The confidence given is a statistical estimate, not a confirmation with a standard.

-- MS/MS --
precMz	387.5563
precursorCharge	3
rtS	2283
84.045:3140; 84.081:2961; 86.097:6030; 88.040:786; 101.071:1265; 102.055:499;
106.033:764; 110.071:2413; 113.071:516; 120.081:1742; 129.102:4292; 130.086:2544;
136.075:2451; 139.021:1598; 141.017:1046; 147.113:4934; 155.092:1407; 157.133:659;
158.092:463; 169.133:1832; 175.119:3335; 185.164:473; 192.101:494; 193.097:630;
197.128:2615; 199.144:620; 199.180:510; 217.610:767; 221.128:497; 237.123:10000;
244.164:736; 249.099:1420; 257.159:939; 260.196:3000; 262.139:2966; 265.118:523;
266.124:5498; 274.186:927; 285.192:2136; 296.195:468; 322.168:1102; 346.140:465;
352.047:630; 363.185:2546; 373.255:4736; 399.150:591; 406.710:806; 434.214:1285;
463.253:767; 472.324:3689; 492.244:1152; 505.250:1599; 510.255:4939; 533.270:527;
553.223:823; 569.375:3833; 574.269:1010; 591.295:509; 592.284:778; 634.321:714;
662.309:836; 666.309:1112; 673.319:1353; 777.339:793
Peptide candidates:
* HQPAASPVVVR | 99%
Modifications: none
Elemental formula: C51H85N17O14
Cleavages seen: 8 of 10
From protein: Myelin-associated oligodendrocyte basic protein (Mobp, Q9D2P8)
Organism: Mus musculus
Neutral mass: 1159.647 Da
Fragment annotation: [(266.124, "b2"), (373.255, "y3"), (569.375, "y5"), (472.324, "y4"), (175.119, "y1"), (84.045, "imm. Q-NH3"), (110.071, "imm. H"), (285.192, "y5 2+"), (505.250, "b5"), (249.099, "b2-NH3"), (434.214, "b4"), (101.071, "imm. Q"), (574.269, "b6-H2O"), (257.159, "y2-NH3"), (274.186, "y2"), (592.284, "b6"), (217.610, "b4 2+"), (296.195, "internal-PVV"), (158.092, "y1-NH3")]

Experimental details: Source species: Mus musculus. The sample: genotype: wild type. The peptides result from digestion with trypsin. The instrument in this experiment was Q Exactive Plus; ions were fragmented by HCD.